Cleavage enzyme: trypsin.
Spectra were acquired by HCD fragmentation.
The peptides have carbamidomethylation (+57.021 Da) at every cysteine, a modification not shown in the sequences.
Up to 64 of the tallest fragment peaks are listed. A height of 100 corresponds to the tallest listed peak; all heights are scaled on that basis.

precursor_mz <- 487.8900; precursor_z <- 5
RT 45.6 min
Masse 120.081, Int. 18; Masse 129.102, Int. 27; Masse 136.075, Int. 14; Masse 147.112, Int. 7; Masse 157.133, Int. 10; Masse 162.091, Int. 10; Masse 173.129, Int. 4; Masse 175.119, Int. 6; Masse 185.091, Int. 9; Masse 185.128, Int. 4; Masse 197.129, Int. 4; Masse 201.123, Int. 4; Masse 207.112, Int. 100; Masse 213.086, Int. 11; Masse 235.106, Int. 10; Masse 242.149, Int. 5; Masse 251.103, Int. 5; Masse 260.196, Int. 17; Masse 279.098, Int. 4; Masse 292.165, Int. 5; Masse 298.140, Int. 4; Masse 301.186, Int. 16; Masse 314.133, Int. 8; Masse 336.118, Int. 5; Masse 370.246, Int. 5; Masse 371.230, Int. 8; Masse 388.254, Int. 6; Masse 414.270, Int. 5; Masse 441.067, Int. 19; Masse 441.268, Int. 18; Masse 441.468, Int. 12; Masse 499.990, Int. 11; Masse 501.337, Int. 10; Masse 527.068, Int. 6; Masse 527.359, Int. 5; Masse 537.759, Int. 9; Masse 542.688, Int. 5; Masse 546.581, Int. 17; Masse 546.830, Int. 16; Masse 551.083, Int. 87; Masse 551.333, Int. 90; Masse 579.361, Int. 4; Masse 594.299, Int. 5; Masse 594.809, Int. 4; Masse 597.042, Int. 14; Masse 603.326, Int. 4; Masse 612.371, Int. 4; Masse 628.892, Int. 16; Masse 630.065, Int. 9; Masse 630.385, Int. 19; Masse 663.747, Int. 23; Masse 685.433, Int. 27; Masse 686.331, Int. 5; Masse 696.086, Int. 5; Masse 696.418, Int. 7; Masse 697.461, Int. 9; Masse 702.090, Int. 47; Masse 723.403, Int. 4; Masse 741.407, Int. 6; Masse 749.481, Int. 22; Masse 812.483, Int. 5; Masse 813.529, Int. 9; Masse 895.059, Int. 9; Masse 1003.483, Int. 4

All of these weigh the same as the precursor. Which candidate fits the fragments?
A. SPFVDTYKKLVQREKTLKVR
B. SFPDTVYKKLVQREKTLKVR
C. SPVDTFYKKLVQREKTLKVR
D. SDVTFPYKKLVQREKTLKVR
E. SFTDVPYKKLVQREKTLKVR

The peptide is SFPDTVYKKLVQREKTLKVR (B).

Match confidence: firm
Fragment annotation: a2 207.112; y17+++ 702.090; y11++ 685.433; y16+++ 663.747; y12++ 749.481; y18^5 441.067; immonium F 120.081; y18^5 M+1 441.268; y10++ 628.892; immonium Y 136.075; y14+++ 597.042; y18^5 M+2 441.468; y12+++ 499.990; b2 235.106; y15+++ 630.065; y14++ 895.059; y13++ 813.529; internal PDT 314.133; y1 175.119; y13+++ 542.688; y9++ 579.361